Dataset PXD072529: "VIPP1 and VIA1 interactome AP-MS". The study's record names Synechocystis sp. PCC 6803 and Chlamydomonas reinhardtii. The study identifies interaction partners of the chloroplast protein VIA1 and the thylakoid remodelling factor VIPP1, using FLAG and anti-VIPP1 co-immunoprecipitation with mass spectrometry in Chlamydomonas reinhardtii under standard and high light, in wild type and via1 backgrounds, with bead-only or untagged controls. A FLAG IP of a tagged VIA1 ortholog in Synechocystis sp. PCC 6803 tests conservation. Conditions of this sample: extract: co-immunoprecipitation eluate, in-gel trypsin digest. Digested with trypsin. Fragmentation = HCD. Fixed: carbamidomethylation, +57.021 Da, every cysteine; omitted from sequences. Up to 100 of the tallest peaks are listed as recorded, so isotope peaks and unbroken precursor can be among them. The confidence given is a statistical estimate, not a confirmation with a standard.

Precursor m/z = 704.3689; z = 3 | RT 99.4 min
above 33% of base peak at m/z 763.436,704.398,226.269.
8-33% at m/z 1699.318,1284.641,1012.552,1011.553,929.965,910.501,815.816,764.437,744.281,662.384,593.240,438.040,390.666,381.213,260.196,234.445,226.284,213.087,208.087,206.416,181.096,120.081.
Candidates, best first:
1) ETVPTLSVSGETFTGTMILK (0.90)
Modifications: none
Theoretical neutral mass: 2110.0868 Da
Share of listed intensity explained: 38%
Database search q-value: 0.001
Protein match: glutamate--tRNA ligase (CHLRE_11g467547v5, A8JF35)
What each peak is: immonium F 120.081, b2-H2O 213.087, y2 260.196, y6 662.384, y7 763.436, y7 isotope 764.437, y8 910.501, y9 1011.553, y9 isotope 1012.552, y12 1284.641